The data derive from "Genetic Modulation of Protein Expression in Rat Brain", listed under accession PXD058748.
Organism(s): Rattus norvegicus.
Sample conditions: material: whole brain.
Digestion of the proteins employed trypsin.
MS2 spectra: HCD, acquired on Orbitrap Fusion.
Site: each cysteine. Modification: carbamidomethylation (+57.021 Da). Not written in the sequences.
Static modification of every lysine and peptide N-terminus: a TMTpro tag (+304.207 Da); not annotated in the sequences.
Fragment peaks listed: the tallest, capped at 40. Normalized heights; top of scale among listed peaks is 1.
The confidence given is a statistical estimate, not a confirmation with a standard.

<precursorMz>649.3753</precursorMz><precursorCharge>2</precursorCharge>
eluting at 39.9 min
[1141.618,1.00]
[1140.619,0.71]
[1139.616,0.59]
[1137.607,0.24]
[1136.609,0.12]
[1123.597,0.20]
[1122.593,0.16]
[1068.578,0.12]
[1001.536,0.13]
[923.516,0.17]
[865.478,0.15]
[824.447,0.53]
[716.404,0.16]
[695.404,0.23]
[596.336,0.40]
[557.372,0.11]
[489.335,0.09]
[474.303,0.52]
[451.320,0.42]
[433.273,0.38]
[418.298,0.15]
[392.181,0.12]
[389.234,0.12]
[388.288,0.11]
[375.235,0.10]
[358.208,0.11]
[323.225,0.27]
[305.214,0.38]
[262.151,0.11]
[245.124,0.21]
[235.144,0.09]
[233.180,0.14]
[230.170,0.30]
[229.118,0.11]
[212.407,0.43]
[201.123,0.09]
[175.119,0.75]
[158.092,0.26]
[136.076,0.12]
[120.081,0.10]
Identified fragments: 175.119 [y(1) +R] | 262.151 [y(2) +S] | 375.235 [y(3) +L] | 474.303 [y(4) +V] | 865.478 [y(7) +YVE] | 433.273 [b(1) +Q] | 596.336 [b(2) +Y] | 695.404 [b(3) +V] | 824.447 [b(4) +E] | 923.516 [b(5) +V] | 158.092 [y(1)-NH3] | 245.124 [y(2)-NH3] | 358.208 [y(3)-NH3] | 392.181 [internal YVE] | 136.076 [Y immonium] | 305.214 [tag ion]
Suggested sequence: QYVEVLSR
Match probability: 0.99
Other possibilities: -
Error: -0.1 ppm | Intensity explained: 43% | Bond coverage: 7 of 7 | Source protein: Sacsin (Sacs, D4A1D3) | Order not fixed by the main ion series: none